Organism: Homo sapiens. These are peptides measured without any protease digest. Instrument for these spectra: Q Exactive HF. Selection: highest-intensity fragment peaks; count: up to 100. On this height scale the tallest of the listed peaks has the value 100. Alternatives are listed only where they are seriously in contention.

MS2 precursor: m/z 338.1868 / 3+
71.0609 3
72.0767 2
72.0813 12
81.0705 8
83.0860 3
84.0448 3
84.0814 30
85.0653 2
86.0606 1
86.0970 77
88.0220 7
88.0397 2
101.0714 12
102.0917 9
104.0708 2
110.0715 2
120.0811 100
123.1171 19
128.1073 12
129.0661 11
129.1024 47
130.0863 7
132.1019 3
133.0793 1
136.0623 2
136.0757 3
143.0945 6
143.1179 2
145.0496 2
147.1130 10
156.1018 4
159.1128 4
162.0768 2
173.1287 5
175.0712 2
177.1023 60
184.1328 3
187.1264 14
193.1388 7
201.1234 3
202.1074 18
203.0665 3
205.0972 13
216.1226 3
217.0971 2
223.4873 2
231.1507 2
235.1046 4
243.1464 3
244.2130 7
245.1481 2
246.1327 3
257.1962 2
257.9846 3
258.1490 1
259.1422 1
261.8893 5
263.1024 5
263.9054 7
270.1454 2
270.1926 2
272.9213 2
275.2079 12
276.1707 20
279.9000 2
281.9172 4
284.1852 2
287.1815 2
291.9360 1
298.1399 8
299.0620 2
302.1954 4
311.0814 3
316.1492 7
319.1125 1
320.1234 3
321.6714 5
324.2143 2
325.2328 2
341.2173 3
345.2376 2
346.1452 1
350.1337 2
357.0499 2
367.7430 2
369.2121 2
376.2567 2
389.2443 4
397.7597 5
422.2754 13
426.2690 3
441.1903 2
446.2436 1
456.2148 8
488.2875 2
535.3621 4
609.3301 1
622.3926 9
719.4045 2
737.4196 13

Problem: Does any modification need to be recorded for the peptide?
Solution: No, none to report.

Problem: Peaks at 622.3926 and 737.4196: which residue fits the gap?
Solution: It works out to 115.0270, which fits aspartate (D) (residue mass 115.0269).

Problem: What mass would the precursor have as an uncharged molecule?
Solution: With 1.00728 as the proton mass, (m/z − 1.00728) × 3 = 1011.539 Da.

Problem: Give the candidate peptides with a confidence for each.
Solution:
1. AGFDSIFKK | 99%

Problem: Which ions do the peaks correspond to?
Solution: 120.0811 immonium F, 86.0970 immonium L/I, 129.1024 y1-H2O+, 84.0814 immonium K-NH3, 737.4196 y6+, 422.2754 y3+, 101.0714 a2+, 275.2079 y2+, 129.0661 b2+, 147.1130 y1+, 622.3926 y5+, 298.1399 int DSI-H2O, 130.0863 y1-NH3+, 316.1492 int DSI, 535.3621 y4+, 320.1234 int GFD, 369.2121 y6++, 88.0397 immonium D, 257.1962 y2-H2O+, 719.4045 y6-H2O+, 350.1337 int FDS

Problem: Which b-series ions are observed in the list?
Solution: b2.